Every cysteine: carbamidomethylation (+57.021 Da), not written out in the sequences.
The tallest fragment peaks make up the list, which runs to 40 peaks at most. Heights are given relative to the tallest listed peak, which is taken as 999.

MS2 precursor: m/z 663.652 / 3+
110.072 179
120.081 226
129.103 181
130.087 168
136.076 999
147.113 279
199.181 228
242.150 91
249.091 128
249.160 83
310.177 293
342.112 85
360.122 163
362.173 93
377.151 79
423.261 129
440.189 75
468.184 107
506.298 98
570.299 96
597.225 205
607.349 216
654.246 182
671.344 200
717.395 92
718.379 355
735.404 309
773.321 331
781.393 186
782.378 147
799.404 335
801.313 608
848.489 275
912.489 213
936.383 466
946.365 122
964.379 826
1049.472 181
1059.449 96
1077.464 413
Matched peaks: 110.072 imm H, 120.081 imm F, 129.103 y1-H2O, 130.087 y1-NH3, 136.076 imm Y, 147.113 y1, 242.150 internal IQ, 249.091 internal TM(ox), 310.177 y2, 362.173 internal TM(ox)L, 377.151 internal QTM(ox), 423.261 y3, 440.189 a4, 468.184 b4, 506.298 y4-CH4SO, 570.299 y4, 597.225 b5, 607.349 y5-CH4SO, 654.246 b6, 671.344 y5, 735.404 y6-CH4SO, 773.321 a7, 781.393 y6-H2O, 782.378 y6-NH3, 799.404 y6, 801.313 b7, 848.489 y7-CH4SO, 912.489 y7, 936.383 a8, 946.365 b8-H2O, 964.379 b8, 1049.472 a9, 1059.449 b9-H2O, 1077.464 b9
Sequence: TNDHEGFYLIQTM(ox)LYK (very high)
PTMs: oxidation on M13; Chemical formula: C90H133N21O28S; Monoisotopic mass: 1987.9350 Da; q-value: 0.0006; Neutral mass: 1987.934 Da

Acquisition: The study covers Spodoptera frugiperda and Trichoplusia ni. The sample: strain: Sf21; material: cells; extract: tryptic peptides, high pH reversed-phase prefractionated; method: MaxQuant Andromeda peak list, HCD FTMS. Proteins were subjected to digestion with trypsin. Peaks come from MaxQuant's processed lists, in which most multiply charged fragments are given as 1+.